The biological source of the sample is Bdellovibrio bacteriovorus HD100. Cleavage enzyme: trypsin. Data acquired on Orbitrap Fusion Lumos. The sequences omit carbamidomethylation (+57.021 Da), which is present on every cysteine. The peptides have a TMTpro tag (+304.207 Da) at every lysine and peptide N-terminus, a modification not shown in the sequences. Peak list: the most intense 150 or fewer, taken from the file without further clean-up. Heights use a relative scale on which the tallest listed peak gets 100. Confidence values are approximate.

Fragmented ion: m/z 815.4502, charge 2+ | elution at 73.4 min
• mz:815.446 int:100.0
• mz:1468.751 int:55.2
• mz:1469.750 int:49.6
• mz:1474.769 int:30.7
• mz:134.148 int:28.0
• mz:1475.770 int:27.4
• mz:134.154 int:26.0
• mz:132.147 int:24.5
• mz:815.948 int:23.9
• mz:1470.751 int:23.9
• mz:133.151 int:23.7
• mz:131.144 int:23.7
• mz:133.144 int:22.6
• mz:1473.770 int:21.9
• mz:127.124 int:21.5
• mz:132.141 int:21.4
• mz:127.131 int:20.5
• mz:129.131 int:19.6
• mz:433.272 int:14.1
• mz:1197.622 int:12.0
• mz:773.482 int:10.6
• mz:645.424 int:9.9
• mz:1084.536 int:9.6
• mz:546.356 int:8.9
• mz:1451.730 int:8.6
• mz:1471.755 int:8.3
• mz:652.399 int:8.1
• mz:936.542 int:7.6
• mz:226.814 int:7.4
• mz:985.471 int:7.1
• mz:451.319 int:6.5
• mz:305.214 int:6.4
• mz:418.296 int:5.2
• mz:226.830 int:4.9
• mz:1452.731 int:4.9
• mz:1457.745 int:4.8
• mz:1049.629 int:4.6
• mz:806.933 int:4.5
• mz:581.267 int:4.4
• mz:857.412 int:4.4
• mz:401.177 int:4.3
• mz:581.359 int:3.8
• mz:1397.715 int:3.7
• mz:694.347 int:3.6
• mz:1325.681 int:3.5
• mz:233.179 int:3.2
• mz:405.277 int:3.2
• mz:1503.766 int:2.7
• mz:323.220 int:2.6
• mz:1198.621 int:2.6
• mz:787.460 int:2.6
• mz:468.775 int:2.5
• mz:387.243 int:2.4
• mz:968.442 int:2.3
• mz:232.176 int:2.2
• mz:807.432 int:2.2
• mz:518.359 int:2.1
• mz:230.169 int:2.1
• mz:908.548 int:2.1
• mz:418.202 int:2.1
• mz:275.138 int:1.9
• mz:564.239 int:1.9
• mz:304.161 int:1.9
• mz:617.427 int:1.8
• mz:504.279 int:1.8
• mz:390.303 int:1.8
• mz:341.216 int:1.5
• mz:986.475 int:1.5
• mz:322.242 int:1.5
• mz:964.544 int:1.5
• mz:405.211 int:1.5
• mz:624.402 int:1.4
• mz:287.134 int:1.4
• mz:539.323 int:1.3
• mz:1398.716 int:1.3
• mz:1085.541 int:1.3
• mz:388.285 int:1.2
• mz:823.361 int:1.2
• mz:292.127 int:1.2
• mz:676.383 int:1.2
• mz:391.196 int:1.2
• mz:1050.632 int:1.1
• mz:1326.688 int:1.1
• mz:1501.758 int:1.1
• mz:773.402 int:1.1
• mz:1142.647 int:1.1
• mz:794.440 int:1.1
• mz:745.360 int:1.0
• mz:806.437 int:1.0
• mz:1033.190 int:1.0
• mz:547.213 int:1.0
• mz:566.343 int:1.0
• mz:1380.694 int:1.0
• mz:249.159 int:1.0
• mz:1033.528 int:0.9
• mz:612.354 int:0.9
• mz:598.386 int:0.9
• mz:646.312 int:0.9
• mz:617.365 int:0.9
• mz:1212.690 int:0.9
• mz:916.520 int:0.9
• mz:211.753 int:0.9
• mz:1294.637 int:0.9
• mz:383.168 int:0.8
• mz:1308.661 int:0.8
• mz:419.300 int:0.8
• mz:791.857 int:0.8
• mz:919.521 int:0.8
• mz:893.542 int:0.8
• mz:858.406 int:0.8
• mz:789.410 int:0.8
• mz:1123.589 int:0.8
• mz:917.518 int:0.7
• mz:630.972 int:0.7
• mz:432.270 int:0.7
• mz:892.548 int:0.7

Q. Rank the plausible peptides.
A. QLVQYLYNER
Estimated confidence: confident, 99%
Competing matches: none

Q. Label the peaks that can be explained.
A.
- 127.124: reporter
- 127.131: reporter
- 129.131: reporter
- 131.144: reporter
- 132.141: reporter
- 132.147: reporter
- 133.144: reporter
- 133.151: reporter
- 134.148: reporter
- 134.154: reporter
- 287.134: y2-17
- 304.161: y2
- 305.214: cleaved tag
- 341.216: int(LVQ)
- 391.196: int(VQY)
- 401.177: y3-17
- 405.211: int(QYL)
- 405.277: a1
- 418.202: y3
- 433.272: b1
- 504.279: int(LVQY)
- 518.359: a2
- 546.356: b2
- 564.239: y4-17
- 581.267: y4
- 617.427: a3
- 645.424: b3
- 694.347: y5
- 773.482: b4
- 806.437: precursor-18(2+)
- 806.933: precursor-17(2+)
- 807.432: precursor-17(2+) isotope
- 815.446: precursor(2+)
- 815.948: precursor(2+) isotope
- 857.412: y6
- 908.548: a5
- 919.521: b5-17
- 936.542: b5
- 968.442: y7-17
- 985.471: y7
- 986.475: y7 isotope
- 1049.629: b6
- 1050.632: b6 isotope
- 1084.536: y8
- 1085.541: y8 isotope
- 1197.622: y9
- 1198.621: y9 isotope
- 1212.690: b7

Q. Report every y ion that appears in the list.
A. y2, y3, y4, y5, y6, y7, y8 and y9.

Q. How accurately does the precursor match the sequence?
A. +0.7 ppm, based on a calculated m/z of 815.4496.

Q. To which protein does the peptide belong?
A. Mannose-6-phosphate isomerase (manA, Q6MJ64), residues 137 to 146.

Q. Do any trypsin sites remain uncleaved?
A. None were missed.